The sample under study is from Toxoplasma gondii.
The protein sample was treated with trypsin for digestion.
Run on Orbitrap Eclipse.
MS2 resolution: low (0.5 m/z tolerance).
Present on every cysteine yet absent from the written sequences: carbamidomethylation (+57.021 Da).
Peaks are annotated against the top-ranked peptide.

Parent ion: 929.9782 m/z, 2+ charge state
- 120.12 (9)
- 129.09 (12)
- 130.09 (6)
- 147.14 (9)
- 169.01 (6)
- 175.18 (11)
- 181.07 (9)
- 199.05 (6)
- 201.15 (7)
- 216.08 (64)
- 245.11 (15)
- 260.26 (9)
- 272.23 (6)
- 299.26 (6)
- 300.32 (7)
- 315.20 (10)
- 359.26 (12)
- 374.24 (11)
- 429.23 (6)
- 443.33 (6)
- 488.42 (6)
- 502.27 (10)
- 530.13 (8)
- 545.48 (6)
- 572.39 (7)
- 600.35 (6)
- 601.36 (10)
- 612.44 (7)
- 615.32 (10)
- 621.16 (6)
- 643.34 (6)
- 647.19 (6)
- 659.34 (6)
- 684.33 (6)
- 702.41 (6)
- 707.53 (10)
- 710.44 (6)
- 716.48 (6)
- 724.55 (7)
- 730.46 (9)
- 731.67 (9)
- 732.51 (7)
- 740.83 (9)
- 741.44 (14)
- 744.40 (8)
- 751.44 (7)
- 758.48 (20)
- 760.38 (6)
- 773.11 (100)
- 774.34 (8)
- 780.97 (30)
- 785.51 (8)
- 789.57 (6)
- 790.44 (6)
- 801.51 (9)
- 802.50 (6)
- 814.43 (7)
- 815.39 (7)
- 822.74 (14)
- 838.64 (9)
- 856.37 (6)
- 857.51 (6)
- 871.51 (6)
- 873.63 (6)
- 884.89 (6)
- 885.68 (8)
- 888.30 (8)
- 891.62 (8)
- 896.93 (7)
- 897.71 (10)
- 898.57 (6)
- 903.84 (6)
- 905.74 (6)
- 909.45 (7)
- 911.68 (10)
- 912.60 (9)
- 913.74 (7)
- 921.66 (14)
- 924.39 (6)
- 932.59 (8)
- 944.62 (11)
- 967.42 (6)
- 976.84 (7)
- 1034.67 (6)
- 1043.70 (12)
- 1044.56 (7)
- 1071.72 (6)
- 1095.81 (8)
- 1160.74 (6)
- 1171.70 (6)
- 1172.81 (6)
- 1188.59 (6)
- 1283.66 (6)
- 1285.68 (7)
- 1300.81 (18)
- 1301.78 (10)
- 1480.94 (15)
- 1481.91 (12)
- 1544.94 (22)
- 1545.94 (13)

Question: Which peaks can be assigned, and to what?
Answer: {"147.14": "y1 +K", "260.26": "y2 +L", "359.26": "y3 +V", "488.42": "y4 +E", "601.36": "y5 +I", "730.46": "y6 +E", "801.51": "y7 +A", "1043.70": "y9 +IE", "1171.70": "y10 +Q", "1300.81": "y11 +E", "724.55": "y12++ +M(+15.99)", "1544.94": "y13 +P", "773.11": "y13++", "822.74": "y14++ +V", "216.08": "b2 +SQ", "315.20": "b3 +V", "129.09": "y1-H2O", "1283.66": "y11-NH3", "199.05": "b2-NH3", "1044.56": "y9 isotope", "1172.81": "y10 isotope", "1301.78": "y11 isotope", "1545.94": "y13 isotope"}

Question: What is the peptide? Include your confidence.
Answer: SQVPM(+15.99)EQIEAEIEVLK
Conf.: very strong

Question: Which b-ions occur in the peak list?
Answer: b2 and b3.

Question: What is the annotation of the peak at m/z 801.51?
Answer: mz=801.51; ion=y7; description=the last 7 residues (AEIEVLK), charge 1+